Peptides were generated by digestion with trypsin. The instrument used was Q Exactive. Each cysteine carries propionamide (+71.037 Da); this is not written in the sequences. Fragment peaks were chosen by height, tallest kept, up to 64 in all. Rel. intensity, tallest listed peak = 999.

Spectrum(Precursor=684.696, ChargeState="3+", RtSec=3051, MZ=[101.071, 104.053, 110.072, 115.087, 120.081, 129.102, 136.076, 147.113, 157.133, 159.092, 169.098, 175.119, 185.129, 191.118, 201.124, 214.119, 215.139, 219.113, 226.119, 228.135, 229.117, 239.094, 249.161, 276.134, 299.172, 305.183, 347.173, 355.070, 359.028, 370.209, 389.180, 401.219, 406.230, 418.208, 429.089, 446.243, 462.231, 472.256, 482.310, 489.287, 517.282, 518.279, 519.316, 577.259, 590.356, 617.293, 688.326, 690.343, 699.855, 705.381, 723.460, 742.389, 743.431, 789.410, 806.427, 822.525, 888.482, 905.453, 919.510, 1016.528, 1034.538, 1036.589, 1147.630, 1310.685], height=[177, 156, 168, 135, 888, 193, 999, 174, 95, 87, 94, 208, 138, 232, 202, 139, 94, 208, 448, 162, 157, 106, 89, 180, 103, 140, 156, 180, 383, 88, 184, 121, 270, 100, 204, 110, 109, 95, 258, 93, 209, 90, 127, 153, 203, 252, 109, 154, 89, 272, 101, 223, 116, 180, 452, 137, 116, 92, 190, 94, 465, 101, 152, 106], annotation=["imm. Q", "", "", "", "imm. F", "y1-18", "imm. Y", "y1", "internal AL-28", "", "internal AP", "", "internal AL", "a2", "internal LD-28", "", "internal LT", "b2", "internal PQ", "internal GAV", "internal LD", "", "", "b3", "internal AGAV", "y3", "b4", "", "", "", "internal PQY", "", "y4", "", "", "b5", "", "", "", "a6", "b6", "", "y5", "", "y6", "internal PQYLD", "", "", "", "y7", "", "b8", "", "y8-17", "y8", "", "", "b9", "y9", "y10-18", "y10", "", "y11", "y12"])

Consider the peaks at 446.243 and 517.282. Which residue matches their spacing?
The step is 71.039; alanine (A) has residue mass 71.037 and matches it.

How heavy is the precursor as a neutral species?
Neutral mass = 3 × (m/z − 1.00728) = 2051.066 Da.

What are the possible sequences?
FAGAVAPQYLDLTDALTGTK (99%)

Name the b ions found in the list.
b2, b3, b4, b5, b6, b8 and b9.

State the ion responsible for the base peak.
m/z 136.076 is identified as imm. Y, representing the immonium ion of tyrosine.